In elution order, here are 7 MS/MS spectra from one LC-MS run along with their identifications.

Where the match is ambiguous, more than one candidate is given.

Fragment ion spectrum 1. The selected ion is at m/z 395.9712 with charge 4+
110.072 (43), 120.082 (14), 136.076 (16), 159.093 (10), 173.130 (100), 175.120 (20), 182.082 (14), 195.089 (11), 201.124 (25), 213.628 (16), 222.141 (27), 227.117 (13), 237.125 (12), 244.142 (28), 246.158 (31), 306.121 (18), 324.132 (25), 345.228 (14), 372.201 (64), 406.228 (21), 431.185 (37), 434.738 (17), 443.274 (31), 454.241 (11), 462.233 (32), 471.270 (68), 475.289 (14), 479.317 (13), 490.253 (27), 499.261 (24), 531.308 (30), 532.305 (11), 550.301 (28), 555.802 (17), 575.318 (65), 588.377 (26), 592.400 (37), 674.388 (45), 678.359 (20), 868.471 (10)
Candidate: SRQVLEGHVLSEAR (confident, 99%)
PTMs: none
Formula: C66H113N23O22
Calculated mass: 1579.8431 Da
Matched intensity: 69%
Labelled peaks: immonium H = 110.072; int. LS-CO = 173.130; y1 = 175.120; int. GH = 195.089; int. LS = 201.124; b2-NH3 = 227.117; b2 = 244.142; y2 = 246.158; int. EGH-H2O = 306.121; int. EGH = 324.132; b3 = 372.201; y7++ = 406.228; y8++ = 434.738; a4 = 443.274; b8++ = 454.241; y4 = 462.233; b4 = 471.270; y9-H2O++ = 490.253; y9++ = 499.261; y10++ = 555.802; y5 = 575.318; y6 = 674.388; y8 = 868.471

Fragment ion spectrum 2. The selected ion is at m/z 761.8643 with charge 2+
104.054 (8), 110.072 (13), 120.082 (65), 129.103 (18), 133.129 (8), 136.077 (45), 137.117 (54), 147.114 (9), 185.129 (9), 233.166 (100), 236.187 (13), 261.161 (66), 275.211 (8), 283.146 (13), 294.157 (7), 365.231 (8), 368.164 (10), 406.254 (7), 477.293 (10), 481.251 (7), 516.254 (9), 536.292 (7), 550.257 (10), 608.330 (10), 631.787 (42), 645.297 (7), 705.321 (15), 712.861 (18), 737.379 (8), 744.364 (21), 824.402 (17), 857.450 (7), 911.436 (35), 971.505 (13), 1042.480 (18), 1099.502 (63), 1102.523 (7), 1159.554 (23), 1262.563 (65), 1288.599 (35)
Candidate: LFYGMSSEMAMKK (confident, 99%)
PTMs: none
Formula: C67H107N15O19S3
Calculated mass: 1521.7030 Da
Matched intensity: 70%
Labelled peaks: immonium M = 104.054; immonium F = 120.082; y1-H2O = 129.103; immonium Y = 136.077; y1 = 147.114; a2 = 233.166; b2 = 261.161; y2 = 275.211; int. FYG = 368.164; y3 = 406.254; y4 = 477.293; b4 = 481.251; y10++ = 550.257; y5 = 608.330; y11++ = 631.787; y12++ = 705.321; y6 = 737.379; y7 = 824.402; y8 = 911.436; y9 = 1042.480; y10 = 1099.502; y11 = 1262.563

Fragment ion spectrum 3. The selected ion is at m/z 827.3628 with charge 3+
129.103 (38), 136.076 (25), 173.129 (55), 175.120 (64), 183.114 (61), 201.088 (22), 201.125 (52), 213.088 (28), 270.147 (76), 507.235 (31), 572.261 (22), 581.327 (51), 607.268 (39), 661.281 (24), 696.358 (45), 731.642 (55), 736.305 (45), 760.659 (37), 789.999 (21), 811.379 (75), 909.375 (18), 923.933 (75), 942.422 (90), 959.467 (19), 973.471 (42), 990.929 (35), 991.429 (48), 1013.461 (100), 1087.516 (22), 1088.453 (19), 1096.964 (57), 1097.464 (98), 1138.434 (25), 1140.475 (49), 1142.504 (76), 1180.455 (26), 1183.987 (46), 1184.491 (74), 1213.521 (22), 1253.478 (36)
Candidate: ISSPDYKDC[+57.0215]NSAEAMDDFMKR (confident, 99%)
PTMs: carbamidomethylation on C9
Formula: C102H158N28O38S3
Calculated mass: 2479.0454 Da
Matched intensity: 79%
Labelled peaks: immonium Y = 136.076; a2 = 173.129; y1 = 175.120; b2-H2O = 183.114; int. AE = 201.088; b2 = 201.125; int. PD = 213.088; b3-H2O = 270.147; y8++ = 507.235; y4 = 581.327; y10++ = 607.268; b12-NH3++ = 661.281; y5 = 696.358; y18+++ = 731.642; y19+++ = 760.659; y6 = 811.379; y15++ = 909.375; y7 = 942.422; y16++ = 990.929; y16++ isotope = 991.429; y8 = 1013.461; y18-NH3++ = 1088.453; y18++ = 1096.964; y18++ isotope = 1097.464; y19++ = 1140.475; y9 = 1142.504; y20++ = 1183.987; y20++ isotope = 1184.491

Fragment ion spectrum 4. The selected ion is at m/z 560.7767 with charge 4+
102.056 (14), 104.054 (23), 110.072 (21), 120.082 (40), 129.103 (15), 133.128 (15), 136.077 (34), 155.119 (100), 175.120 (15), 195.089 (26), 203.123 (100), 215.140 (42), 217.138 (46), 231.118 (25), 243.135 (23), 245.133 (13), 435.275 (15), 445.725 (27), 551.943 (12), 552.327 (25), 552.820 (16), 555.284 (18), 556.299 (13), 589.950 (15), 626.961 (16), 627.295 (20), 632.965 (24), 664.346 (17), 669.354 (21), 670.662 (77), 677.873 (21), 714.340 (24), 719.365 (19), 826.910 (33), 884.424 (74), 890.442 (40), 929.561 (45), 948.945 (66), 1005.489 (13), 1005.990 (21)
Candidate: VMLEDAEDRKYPENDLFR (confident, 99%)
PTMs: none
Formula: C97H150N26O33S
Calculated mass: 2239.0579 Da
Matched intensity: 69%
Labelled peaks: immonium E = 102.056; immonium M = 104.054; immonium F = 120.082; immonium Y = 136.077; y1 = 175.120; a2 = 203.123; int. LE-CO = 215.140; int. ML-CO = 217.138; b2 = 231.118; int. LE = 243.135; int. ML = 245.133; y3 = 435.275; y7++ = 445.725; y14+++ = 589.950; y15+++ = 632.965; y5 = 664.346; y10++ = 669.354; y16+++ = 670.662; y17+++ = 714.340; y13++ = 826.910; y14++ = 884.424; y7 = 890.442; y15++ = 948.945; y16++ = 1005.489; y16++ isotope = 1005.990

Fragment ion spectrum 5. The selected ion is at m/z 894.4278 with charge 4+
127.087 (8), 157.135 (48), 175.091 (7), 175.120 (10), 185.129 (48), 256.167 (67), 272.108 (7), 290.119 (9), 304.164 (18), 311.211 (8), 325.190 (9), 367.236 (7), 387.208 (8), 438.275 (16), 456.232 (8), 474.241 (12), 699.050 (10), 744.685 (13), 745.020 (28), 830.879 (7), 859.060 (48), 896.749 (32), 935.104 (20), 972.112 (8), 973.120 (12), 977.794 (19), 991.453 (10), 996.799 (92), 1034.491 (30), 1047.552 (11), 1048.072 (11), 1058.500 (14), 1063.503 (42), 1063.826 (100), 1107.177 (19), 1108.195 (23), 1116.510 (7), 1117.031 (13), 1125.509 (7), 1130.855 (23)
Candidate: AIAMSLGQDIPMDQRAESPEEVAC[+57.0215]RKEEEER (fairly confident, 90%)
PTMs: carbamidomethylation on C24
Formula: C145H240N44O55S3
Calculated mass: 3573.6498 Da
Matched intensity: 69%
Labelled peaks: a2 = 157.135; y1 = 175.120; b2 = 185.129; b3 = 256.167; int. AMS-H2O = 272.108; int. AMS = 290.119; y2 = 304.164; b4 = 387.208; b5-H2O = 456.232; b5 = 474.241; y18+++ = 744.685; y18+++ isotope = 745.020; y13++ = 830.879; y21+++ = 859.060; y22+++ = 896.749; y23+++ = 935.104; y24+++ = 977.794; y25+++ = 996.799; y26+++ = 1034.491; y27+++ = 1063.503; y28+++ = 1107.177; y18++ = 1116.510; y29+++ = 1130.855

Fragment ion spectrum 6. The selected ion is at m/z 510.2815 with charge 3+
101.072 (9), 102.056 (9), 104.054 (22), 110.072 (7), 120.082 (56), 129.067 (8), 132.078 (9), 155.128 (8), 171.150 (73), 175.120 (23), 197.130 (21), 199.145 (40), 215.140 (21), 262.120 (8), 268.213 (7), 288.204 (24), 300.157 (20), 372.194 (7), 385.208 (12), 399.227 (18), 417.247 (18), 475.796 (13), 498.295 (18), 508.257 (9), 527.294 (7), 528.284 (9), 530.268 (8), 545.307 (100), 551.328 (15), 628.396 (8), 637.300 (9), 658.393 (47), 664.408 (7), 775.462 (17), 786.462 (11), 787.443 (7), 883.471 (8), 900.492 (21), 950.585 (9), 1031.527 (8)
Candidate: VVADLMNQIQELR (confident, 99%)
PTMs: none
Formula: C65H113N19O21S
Calculated mass: 1527.8079 Da
Matched intensity: 65%
Labelled peaks: immonium Q = 101.072; immonium E = 102.056; immonium M = 104.054; a2 = 171.150; y1 = 175.120; b2 = 199.145; y2 = 288.204; int. ADL = 300.157; b4 = 385.208; int. VADL = 399.227; y3 = 417.247; b5 = 498.295; y4-H2O = 527.294; y4-NH3 = 528.284; y4 = 545.307; y5 = 658.393; y7-NH3 = 883.471; y7 = 900.492; y8 = 1031.527

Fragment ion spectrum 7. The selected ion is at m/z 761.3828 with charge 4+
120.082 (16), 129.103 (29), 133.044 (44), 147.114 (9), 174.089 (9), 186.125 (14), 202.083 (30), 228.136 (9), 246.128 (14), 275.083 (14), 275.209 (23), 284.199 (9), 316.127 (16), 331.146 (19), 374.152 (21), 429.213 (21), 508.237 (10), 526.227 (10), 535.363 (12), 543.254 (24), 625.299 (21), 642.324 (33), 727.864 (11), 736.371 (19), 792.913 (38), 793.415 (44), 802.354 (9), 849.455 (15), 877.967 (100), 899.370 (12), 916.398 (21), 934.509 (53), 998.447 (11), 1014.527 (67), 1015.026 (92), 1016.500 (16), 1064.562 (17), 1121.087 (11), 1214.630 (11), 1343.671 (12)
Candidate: NSNLNVC[+57.0215]NVC[+57.0215]LGILQEFC[+57.0215]EKDFIKK (confident, 99%)
PTMs: carbamidomethylation on C7, carbamidomethylation on C10 and carbamidomethylation on C18
Formula: C131H212N36O41S3
Calculated mass: 3041.4773 Da
Matched intensity: 92%
Labelled peaks: immonium F = 120.082; y1-H2O = 129.103; immonium C(cam) = 133.044; y1 = 147.114; a2 = 174.089; b2 = 202.083; int. NL = 228.136; int. C[+57.0215]N = 275.083; y2 = 275.209; int. LGI = 284.199; b3 = 316.127; int. C[+57.0215]LG = 331.146; int. NVC[+57.0215] = 374.152; b4 = 429.213; b5-NH3 = 526.227; y4 = 535.363; b5 = 543.254; b6-NH3 = 625.299; b6 = 642.324; y11++ = 736.371; y12++ = 792.913; y12++ isotope = 793.415; b7 = 802.354; y13++ = 849.455; y14++ = 877.967; b8-NH3 = 899.370; b8 = 916.398; y15++ = 934.509; b9-NH3 = 998.447; y16++ = 1014.527; y16++ isotope = 1015.026; y18++ = 1121.087; y9 = 1214.630; y10 = 1343.671

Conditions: The biological source of the sample is Homo sapiens. Conditions of this sample: extract: whole proteome; method: triplex SILAC (light/medium/heavy), basic reversed-phase fractionation, Q Exactive; silac mix: light DMSO, medium lenalidomide 1 uM, heavy lenalidomide 10 uM; fraction: 22. Digestion protease: trypsin. MS/MS fragmentation: HCD.